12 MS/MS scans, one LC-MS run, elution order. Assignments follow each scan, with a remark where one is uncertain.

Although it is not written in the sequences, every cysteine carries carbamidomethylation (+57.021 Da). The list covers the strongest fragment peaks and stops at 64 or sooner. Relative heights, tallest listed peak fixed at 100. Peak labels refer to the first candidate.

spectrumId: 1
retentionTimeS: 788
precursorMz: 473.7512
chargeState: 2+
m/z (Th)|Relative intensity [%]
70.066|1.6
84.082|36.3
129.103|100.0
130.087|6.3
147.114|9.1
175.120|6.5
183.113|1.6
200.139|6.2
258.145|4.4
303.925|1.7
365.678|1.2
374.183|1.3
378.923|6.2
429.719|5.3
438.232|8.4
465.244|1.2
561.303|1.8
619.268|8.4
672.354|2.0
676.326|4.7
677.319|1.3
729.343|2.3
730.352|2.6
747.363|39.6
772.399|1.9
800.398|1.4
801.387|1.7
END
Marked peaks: y1 +K at 147.114 | y4 +REE at 561.303 | y5 +D at 676.326 | y6 +A at 747.363 | y6 2+ at 374.183 | y7 2+ +K at 438.232 | b2 +AK at 200.139 | b7 at 800.398 | y1-H2O at 129.103 | y1-NH3 at 130.087 | y2-H2O at 258.145 | y6-H2O at 729.343 | y6-NH3 2+ at 365.678 | y7-NH3 2+ at 429.719 | b2-NH3 at 183.113 | a7 at 772.399 | precursor-NH3 2+ at 465.244 | Imm-K-NH3 at 84.082
Interpretation: AKADREEK
Probability correct: 0.95
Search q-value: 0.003
Organism: Leishmania mexicana

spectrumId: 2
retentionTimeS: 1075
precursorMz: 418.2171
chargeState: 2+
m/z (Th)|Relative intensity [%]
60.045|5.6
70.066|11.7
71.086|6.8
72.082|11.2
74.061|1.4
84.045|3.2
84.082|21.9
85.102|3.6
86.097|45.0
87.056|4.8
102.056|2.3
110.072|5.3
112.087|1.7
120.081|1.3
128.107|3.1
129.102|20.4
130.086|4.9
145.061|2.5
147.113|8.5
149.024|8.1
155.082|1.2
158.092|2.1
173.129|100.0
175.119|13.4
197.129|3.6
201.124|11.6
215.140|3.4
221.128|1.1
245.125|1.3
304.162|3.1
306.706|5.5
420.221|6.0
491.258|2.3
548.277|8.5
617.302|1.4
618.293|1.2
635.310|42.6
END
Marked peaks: y1 +R at 175.119 | y4 +SAS at 420.221 | y5 +A at 491.258 | y6 +G at 548.277 | y7 +S at 635.310 | b2 +SI at 201.124 | y1-NH3 at 158.092 | y2-NH3 at 245.125 | y7-H2O at 617.302 | a1 at 60.045 | a2 at 173.129 | int SG at 145.061 | Imm-L/I at 86.097 | Imm-R-NH3 at 112.087
Interpretation: SISGASASR
Probability correct: 0.95
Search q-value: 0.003
Organism: Leishmania mexicana

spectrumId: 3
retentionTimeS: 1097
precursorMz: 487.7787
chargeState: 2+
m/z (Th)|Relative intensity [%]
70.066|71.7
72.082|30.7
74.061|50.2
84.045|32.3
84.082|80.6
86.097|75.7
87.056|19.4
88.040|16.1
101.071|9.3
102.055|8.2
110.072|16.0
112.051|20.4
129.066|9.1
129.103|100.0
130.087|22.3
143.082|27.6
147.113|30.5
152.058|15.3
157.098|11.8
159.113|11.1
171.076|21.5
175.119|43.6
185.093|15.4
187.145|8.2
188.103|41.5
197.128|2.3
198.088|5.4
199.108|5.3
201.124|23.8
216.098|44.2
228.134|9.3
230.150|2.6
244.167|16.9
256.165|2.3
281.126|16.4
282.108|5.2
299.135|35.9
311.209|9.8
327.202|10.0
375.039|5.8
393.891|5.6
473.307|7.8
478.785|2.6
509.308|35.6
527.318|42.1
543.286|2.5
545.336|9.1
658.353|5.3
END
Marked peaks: none
Interpretation: not identified

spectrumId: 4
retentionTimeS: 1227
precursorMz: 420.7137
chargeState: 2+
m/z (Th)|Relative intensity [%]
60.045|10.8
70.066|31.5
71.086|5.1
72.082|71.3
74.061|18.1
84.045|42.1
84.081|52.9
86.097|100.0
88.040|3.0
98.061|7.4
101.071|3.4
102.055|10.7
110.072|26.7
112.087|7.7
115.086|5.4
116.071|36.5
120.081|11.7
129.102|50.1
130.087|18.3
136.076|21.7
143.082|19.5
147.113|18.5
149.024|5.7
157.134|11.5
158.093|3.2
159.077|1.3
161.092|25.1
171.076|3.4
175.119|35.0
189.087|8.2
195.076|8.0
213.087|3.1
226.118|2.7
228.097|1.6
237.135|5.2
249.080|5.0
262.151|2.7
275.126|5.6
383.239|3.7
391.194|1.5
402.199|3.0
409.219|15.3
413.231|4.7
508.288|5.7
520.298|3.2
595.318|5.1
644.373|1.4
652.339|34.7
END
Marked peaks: y1 +R at 175.119 | y3 +YA at 409.219 | y4 +V at 508.288 | y5 +S at 595.318 | y6 +G at 652.339 | b2 +ST at 189.087 | y1-NH3 at 158.093 | b2-H2O at 171.076 | b3-H2O at 228.097 | a1 at 60.045 | a2 at 161.092 | Imm-V at 72.082 | Imm-T at 74.061 | Imm-R-NH3 at 112.087 | Imm-Y at 136.076
Interpretation: STGSVYAR
Probability correct: 0.90
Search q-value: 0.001
Organism: Leishmania mexicana

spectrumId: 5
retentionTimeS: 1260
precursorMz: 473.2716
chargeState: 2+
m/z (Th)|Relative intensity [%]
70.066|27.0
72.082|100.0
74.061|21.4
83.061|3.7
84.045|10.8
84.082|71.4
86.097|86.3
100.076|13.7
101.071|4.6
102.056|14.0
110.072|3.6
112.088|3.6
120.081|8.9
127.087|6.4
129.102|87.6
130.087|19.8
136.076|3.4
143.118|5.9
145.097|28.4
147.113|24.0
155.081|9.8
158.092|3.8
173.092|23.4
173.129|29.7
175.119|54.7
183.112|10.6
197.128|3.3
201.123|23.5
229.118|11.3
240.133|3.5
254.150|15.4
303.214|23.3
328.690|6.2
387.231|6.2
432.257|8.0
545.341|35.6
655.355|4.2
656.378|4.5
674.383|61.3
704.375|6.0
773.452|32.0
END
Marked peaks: y1 +R at 175.119 | y2 +K at 303.214 | y3 +E at 432.257 | y4 +L at 545.341 | y5 +E at 674.383 | y6 +V at 773.452 | y6 2+ at 387.231 | b2 +AT at 173.092 | y1-NH3 at 158.092 | y5-H2O at 656.378 | y5-H2O 2+ at 328.690 | b2-H2O at 155.081 | b3-H2O at 254.150 | a2 at 145.097 | int TV-CO at 173.129 | int TV-H2O at 183.112 | int TV at 201.123 | int VE at 229.118 | Imm-V at 72.082 | Imm-T at 74.061 | Imm-E-H2O at 84.045 | Imm-K-NH3 at 84.082 | Imm-L/I at 86.097 | Imm-E at 102.056 | Imm-R-NH3 at 112.088
Interpretation: ATVELEKR
Probability correct: 0.98
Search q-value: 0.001
Organism: Leishmania mexicana

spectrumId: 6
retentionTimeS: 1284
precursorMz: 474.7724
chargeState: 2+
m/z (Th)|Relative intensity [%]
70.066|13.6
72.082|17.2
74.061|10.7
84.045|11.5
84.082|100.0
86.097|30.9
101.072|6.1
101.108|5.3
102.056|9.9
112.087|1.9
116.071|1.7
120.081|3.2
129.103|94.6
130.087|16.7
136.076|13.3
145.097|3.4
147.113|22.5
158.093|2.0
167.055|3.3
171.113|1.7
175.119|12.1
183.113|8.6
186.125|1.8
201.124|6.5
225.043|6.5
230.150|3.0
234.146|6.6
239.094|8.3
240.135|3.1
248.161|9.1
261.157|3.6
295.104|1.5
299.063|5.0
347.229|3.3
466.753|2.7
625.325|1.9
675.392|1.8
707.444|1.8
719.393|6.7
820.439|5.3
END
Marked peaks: y1 +K at 147.113 | y2 +S at 234.146 | y3 +L at 347.229 | y7 at 719.393 | y8 +T at 820.439 | b2 +KT at 230.150 | y1-H2O at 129.103 | y1-NH3 at 130.087 | a1 at 101.108 | Imm-T at 74.061 | Imm-K-NH3 at 84.082 | Imm-L/I at 86.097
Interpretation: KTSGIDLSK
Probability correct: 0.90
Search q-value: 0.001

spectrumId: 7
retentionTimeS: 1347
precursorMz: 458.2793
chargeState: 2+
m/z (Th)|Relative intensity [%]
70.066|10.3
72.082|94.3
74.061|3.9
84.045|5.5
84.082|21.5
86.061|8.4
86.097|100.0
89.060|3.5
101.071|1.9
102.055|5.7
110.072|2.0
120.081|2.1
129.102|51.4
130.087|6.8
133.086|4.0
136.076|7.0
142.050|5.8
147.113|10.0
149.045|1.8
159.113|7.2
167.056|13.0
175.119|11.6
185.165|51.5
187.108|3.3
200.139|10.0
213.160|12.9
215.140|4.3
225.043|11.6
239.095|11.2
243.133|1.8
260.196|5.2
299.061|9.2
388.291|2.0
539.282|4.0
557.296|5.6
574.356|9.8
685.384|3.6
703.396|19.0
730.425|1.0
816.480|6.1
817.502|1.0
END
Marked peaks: y1 +K at 147.113 | y2 +L at 260.196 | y3 +K at 388.291 | y5 +DA at 574.356 | y6 +E at 703.396 | y7 +L at 816.480 | b2 +VL at 213.160 | y1-H2O at 129.102 | y1-NH3 at 130.087 | y6-H2O at 685.384 | a2 at 185.165 | int AK at 200.139 | int LE-CO at 215.140 | int LE at 243.133 | Imm-V at 72.082 | Imm-E-H2O at 84.045 | Imm-K-NH3 at 84.082 | Imm-L/I at 86.097 | Imm-E at 102.055
Interpretation: VLEDAKLK
Probability correct: 0.95
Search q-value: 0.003
Organism: Leishmania mexicana

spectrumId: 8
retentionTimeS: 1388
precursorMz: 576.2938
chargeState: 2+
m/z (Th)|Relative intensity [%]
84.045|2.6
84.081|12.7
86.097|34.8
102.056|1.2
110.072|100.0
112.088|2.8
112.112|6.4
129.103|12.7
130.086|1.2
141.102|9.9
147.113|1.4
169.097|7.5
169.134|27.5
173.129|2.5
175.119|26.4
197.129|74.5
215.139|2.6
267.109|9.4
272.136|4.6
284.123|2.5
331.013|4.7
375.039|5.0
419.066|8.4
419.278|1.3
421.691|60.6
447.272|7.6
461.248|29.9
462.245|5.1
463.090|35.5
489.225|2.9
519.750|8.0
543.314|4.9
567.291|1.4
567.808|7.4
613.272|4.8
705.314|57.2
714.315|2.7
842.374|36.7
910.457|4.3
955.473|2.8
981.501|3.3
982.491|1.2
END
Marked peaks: none
Interpretation: no peptide assigned

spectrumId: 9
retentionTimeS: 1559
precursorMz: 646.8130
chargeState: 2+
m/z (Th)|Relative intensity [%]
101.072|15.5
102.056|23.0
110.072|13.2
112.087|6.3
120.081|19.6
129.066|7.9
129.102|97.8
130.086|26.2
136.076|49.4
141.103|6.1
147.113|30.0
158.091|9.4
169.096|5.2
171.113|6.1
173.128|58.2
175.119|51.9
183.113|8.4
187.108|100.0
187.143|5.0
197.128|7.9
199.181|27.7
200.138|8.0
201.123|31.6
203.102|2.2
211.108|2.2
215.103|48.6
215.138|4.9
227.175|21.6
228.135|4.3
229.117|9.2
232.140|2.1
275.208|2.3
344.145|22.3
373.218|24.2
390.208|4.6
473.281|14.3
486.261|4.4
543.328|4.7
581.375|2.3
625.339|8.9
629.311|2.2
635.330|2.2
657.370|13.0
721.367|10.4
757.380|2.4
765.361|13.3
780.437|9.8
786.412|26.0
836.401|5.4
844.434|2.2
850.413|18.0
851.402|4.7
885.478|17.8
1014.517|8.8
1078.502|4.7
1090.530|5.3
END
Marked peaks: y1 +R at 175.119 | y4 +GLQ at 473.281 | y6 +TM(+15.99) at 721.367 | y7 +E at 850.413 | b2 +DV at 215.103 | b3 +E at 344.145 | y1-NH3 at 158.091 | y6-CH4SO at 657.370 | y7-CH4SO at 786.412 | y8-CH4SO at 885.478 | y9-CH4SO at 1014.517 | a2 at 187.108 | Imm-Q at 101.072 | Imm-E at 102.056 | Imm-R-NH3 at 112.087
Interpretation: DVEVETM(+15.99)GLQR
Probability correct: 0.75

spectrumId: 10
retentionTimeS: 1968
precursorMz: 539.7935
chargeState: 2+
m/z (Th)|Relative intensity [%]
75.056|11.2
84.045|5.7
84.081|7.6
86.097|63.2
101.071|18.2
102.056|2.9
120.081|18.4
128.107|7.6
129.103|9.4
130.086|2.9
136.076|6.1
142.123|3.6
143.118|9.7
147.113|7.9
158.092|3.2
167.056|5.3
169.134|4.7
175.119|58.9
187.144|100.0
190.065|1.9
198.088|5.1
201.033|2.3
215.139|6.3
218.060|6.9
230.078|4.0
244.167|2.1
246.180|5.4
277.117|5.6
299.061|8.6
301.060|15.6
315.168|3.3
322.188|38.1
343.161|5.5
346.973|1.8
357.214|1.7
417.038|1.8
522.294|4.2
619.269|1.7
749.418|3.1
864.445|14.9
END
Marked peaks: none
Interpretation: none found

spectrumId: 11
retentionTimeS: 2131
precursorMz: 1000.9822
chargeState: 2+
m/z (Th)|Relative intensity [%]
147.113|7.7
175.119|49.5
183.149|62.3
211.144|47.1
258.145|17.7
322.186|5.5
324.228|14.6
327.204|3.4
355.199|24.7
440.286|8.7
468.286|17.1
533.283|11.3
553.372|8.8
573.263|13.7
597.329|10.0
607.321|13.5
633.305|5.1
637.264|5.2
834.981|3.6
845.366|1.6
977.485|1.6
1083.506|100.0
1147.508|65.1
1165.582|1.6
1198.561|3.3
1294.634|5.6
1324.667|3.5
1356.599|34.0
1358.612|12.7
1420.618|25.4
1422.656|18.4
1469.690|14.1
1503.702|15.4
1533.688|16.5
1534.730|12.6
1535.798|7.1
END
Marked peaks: y1 +R at 175.119 | y5 at 637.264 | y10 at 1147.508 | y13 +GTD at 1420.618 | y14 +L at 1533.688 | b3 +SGL at 258.145 | b4 +P at 355.199 | b5 +I at 468.286 | y5-CH4SO at 573.263 | y10-CH4SO at 1083.506 | y13-CH4SO at 1356.599 | y14-CH4SO at 1469.690 | a4 at 327.204 | a5 at 440.286 | int LPI at 324.228 | int PILGTD at 597.329
Interpretation: SGLPILGTDPANIDM(+15.99)AEDR
Probability correct: 0.90
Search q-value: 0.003
Organism: Leishmania mexicana

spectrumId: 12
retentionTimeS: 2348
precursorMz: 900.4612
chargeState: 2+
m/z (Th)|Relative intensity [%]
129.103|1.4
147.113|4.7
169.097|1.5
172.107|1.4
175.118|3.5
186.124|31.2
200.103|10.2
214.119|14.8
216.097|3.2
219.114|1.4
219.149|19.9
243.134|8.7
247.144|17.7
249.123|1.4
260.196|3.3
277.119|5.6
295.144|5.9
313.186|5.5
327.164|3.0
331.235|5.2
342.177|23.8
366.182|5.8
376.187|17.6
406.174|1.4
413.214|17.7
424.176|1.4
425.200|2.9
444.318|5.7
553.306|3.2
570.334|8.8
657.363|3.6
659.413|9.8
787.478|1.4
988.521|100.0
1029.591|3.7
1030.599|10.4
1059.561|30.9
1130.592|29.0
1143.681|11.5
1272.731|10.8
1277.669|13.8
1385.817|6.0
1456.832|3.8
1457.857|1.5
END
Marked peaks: y1 +R at 175.118 | y6 at 570.334 | y7 +S at 657.363 | y10 +PSF at 988.521 | y11 +A at 1059.561 | y12 +A at 1130.592 | y13 +F at 1277.669 | b2 +FV at 247.144 | b3 +E at 376.187 | y6-NH3 at 553.306 | a2 at 219.149 | int AP at 169.097 | int FA at 219.114 | int EF-CO at 249.123 | int EF at 277.119 | int FF at 295.144 | int AAPS at 327.164 | int FFA at 366.182
Interpretation: FVEFFAAPSFSPGAVAR
Probability correct: 0.99
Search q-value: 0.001
Organism: Leishmania mexicana
Probable second peptide in the scan: NVQALEIELQSQLALK (2+, m/z 899.01): y1 at 147.113 | b2 at 214.119 | y2 at 260.196 | y3 at 331.235 | b3 at 342.177 | b4 at 413.214 | y4 at 444.318 | y6 at 659.413 | y9 at 1029.591

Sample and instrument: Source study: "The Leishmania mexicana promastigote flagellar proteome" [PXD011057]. Organism: Leishmania mexicana MHOM/GT/2001/U1103. Experimental condition: run type: fraction series; time: promastigote stage; material: deflagellated cell bodies; extract: detergent-soluble (1% octylglucoside supernatant); fraction: gel slice 3. Digestion of the proteins employed trypsin. Mass spectrometer: Q Exactive.